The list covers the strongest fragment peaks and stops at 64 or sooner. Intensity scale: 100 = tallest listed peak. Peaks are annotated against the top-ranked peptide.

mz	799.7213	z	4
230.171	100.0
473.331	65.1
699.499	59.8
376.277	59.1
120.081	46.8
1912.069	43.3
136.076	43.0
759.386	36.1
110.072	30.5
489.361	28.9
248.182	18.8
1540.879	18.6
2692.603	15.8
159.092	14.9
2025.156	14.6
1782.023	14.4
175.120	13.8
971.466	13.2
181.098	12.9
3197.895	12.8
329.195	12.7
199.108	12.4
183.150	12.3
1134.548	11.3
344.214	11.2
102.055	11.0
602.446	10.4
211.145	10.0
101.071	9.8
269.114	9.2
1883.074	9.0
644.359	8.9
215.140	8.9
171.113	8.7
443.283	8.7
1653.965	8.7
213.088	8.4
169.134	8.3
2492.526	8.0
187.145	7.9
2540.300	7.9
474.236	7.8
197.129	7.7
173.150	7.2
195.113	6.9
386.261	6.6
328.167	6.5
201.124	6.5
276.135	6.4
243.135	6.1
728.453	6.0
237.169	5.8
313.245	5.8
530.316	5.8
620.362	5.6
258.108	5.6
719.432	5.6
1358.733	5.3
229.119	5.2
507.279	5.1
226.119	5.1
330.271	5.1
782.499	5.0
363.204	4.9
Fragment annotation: {"376.277": "y(1)+", "489.361": "y(2)+", "602.446": "y(3)+", "699.499": "y(4)+", "344.214": "b(1)+", "443.283": "b(2)+", "530.316": "b(3)+", "644.359": "b(4)+", "759.386": "b(5)+", "971.466": "b(7)+", "1540.879": "b(10)+", "1653.965": "b(11)+", "1782.023": "b(12)+", "474.236": "PTFQ internal", "728.453": "K(+229.16)LQE internal", "782.499": "PDVIK(+229.16) internal", "101.071": "imm(Q)", "102.055": "imm(E)", "120.081": "imm(F)", "230.171": "whole tag"}
Match: (+229.16)-NVSNDPDVIK(+229.16)LQEIPTFQPLLK(+229.16) (99%)
Modified residues: a TMT 6/10/11-plex tag on the N-terminus, a TMT 6/10/11-plex tag on K10 and a TMT 6/10/11-plex tag on K22; Formula: C138[13C]12H246N31[15N]3O41; Calculated mass: 3194.8523 Da; Share of listed intensity explained: 47%; Cleavages seen: 13 of 21; Measured neutral mass: 3194.856 Da

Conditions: Derived from Homo sapiens. Sample details: strain: iPSC line with NKX2-1 GFP and SFTPC tdTomato reporters; material: iPSC-derived alveolar epithelial type 2 cells; genotype: doxycycline-inducible KRAS G12D in AAVS1; extract: whole proteome; tmt mix: doxycycline vs vehicle. The proteins were cleaved with trypsin. Mass spectrometer used: Q Exactive HF-X. Fragment peaks have been charge-reduced to 1+ wherever their charge could be determined.